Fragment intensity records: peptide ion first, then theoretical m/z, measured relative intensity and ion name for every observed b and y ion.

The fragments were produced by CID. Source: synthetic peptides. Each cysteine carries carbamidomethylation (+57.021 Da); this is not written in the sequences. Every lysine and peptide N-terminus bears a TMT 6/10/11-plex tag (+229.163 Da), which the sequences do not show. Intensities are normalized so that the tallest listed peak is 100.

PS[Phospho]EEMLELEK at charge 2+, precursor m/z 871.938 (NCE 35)
327.22 [2.0] [b1+] 376.28 [100.0] [y1+] 430.77 [3.0] [y5++]
494.22 [9.0] [b2+] 496.29 [4.0] [y6++] 505.32 [27.0] [y2+]
560.81 [4.0] [y7++] 618.40 [77.0] [y3+] 623.26 [17.0] [b3+]
625.33 [2.0] [y8++] 708.83 [19.0] [y9++] 747.45 [50.0] [y4+]
752.31 [35.0] [b4+] 860.53 [38.0] [y5+] 883.35 [14.0] [b5+]
991.57 [56.0] [y6+] 996.43 [26.0] [b6+] 1120.61 [56.0] [y7+]
1125.47 [34.0] [b7+] 1238.56 [20.0] [b8+] 1249.65 [73.0] [y8+]
1367.60 [26.0] [b9+] 1416.65 [15.0] [y9+]

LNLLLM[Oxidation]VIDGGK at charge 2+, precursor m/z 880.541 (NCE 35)
343.25 [9.0] [b1+] 376.28 [15.0] [y1+] 433.30 [5.0] [y2+]
457.30 [8.0] [b2+] 490.32 [100.0] [y3+] 570.38 [16.0] [b3+]
605.35 [53.0] [y4+] 652.40 [2.0] [y10++] 683.47 [31.0] [b4+]
709.42 [3.0] [y11++] 718.43 [20.0] [y5+] 796.55 [30.0] [b5+]
817.50 [15.0] [y6+] 943.58 [13.0] [b6+] 964.53 [10.0] [y7+]
1042.65 [18.0] [b7+] 1077.62 [13.0] [y8+] 1155.74 [28.0] [b8+]
1190.70 [9.0] [y9+] 1270.76 [55.0] [b9+] 1303.79 [2.0] [y10+]
1327.79 [1.0] [b10+] 1384.81 [3.0] [b11+] 1417.83 [5.0] [y11+]

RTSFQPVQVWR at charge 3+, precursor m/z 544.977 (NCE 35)
175.12 [12.0] [y1+] 193.64 [2.0] [b1++] 230.64 [6.0] [y3++]
244.16 [2.0] [b2++] 287.68 [4.0] [b3++] 344.20 [12.0] [y5++]
361.20 [16.0] [y2+] 386.27 [1.0] [b1+] 392.73 [15.0] [y6++]
425.24 [45.0] [b5++] 456.76 [1.0] [y7++] 460.27 [15.0] [y3+]
473.77 [22.0] [b6++] 487.32 [5.0] [b2+] 523.30 [37.0] [b7++]
530.29 [25.0] [y8++] 573.81 [9.0] [y9++] 574.35 [4.0] [b3+]
587.33 [100.0] [b8++] 588.33 [62.0] [y4+] 624.33 [3.0] [y10++]
636.87 [81.0] [b9++] 687.39 [14.0] [y5+] 721.42 [12.0] [b4+]
729.91 [31.0] [b10++] 784.45 [79.0] [y6+] 849.48 [16.0] [b5+]
912.51 [4.0] [y7+] 1045.60 [2.0] [b7+] 1059.57 [2.0] [y8+]
1146.61 [2.0] [y9+] 1272.73 [2.0] [b9+]

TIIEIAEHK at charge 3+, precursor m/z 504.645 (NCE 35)
257.17 [69.0] [y2++] 321.69 [13.0] [y3++] 331.22 [3.0] [b1+]
357.21 [28.0] [y4++] 376.28 [91.0] [y1+] 413.75 [45.0] [y5++]
444.30 [9.0] [b2+] 478.27 [3.0] [y6++] 513.33 [61.0] [y2+]
534.82 [2.0] [y7++] 557.39 [14.0] [b3+] 568.83 [38.0] [b8++]
591.36 [3.0] [y8++] 642.38 [33.0] [y3+] 686.43 [100.0] [b4+]
713.41 [16.0] [y4+] 799.51 [34.0] [b5+] 826.50 [2.0] [y5+]
870.55 [24.0] [b6+] 999.59 [33.0] [b7+]

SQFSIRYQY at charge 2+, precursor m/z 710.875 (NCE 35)
310.14 [1.0] [y2+] 317.20 [5.0] [b1+] 415.21 [1.0] [y6++]
445.26 [5.0] [b2+] 473.20 [2.0] [y3+] 474.78 [20.0] [b6++]
488.75 [2.0] [y7++] 556.31 [7.0] [b7++] 592.33 [7.0] [b3+]
620.34 [55.0] [b8++] 629.30 [100.0] [y4+] 679.36 [21.0] [b4+]
742.39 [3.0] [y5+] 792.45 [8.0] [b5+] 829.42 [6.0] [y6+]
948.55 [5.0] [b6+] 976.49 [6.0] [y7+] 1104.55 [4.0] [y8+]